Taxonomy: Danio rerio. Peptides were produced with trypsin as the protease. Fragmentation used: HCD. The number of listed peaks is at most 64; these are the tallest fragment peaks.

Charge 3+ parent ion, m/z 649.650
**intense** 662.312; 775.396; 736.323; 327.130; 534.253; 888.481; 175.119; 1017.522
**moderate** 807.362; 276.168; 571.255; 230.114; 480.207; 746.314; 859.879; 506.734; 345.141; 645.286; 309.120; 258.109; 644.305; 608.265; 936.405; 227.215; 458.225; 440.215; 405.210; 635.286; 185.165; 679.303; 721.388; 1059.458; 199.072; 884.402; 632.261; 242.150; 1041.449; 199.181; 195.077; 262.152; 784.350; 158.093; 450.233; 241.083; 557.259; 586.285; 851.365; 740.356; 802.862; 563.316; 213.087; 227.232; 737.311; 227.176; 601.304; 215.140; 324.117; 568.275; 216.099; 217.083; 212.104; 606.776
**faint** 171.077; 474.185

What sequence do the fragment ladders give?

Since the precursor at m/z 649.650 has charge 3+, its neutral mass is 1945.928 Da.

y series, read from the C-terminus, beginning at water plus a proton (19.018):
y1 175.119: +156.101 = R
y2 276.168: +101.049 = T
y3 405.210: +129.042 = E
y4 534.253: +129.043 = E
y5 662.312: +128.059 = Q
y6 775.396: +113.084 = L/I
y7 888.481: +113.085 = L/I
y8 1017.522: +129.041 = E
The last y ion falls 929.41 short of MH+, which corresponds to an unread stretch

The b ions, taken from the N-terminus, build up from a proton (1.007):
b2 217.083: +216.076 = a gap that fits C + L/I, or D + T, or E + S (order open)
b3 345.141: +128.058 = Q
b4 458.225: +113.084 = L/I
b5 586.285: +128.060 = Q
b? 1059.458: +473.173 = an unread stretch

Across the two ladders, b 586.285 to the complement of y 1017.522: 344.14 = an unread stretch

From these steps alone: {216.076}QLQ{344.14}ELLQEETR. L is written for L/I.

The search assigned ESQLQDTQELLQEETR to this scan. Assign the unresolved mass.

- ES: calculated 216.075, observed 216.076
- DTQ: calculated 344.133, observed 344.14
Its calculated mass is 1945.923 Da, and the precursor gives 1945.928.

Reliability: confident, 99%
Peak labels: 662.312 -> y5 | 775.396 -> y6 | 327.130 -> b3-H2O | 534.253 -> y4 | 888.481 -> y7 | 175.119 -> y1 | 1017.522 -> y8 | 276.168 -> y2 | 230.114 -> internal TQ | 345.141 -> b3 | 645.286 -> y5-NH3 | 258.109 -> internal QE | 644.305 -> y5-H2O | 458.225 -> b4 | 440.215 -> b4-H2O | 405.210 -> y3 | 1059.458 -> b9 | 199.072 -> b2-H2O | 242.150 -> internal QL | 1041.449 -> b9-H2O | 199.181 -> internal LL-CO | 784.350 -> b7-H2O | 158.093 -> y1-NH3 | 586.285 -> b5 | 227.176 -> internal LL | 568.275 -> b5-H2O | 216.099 -> internal SQ | 217.083 -> b2 | 212.104 -> internal TQ-H2O | 474.185 -> internal DTQE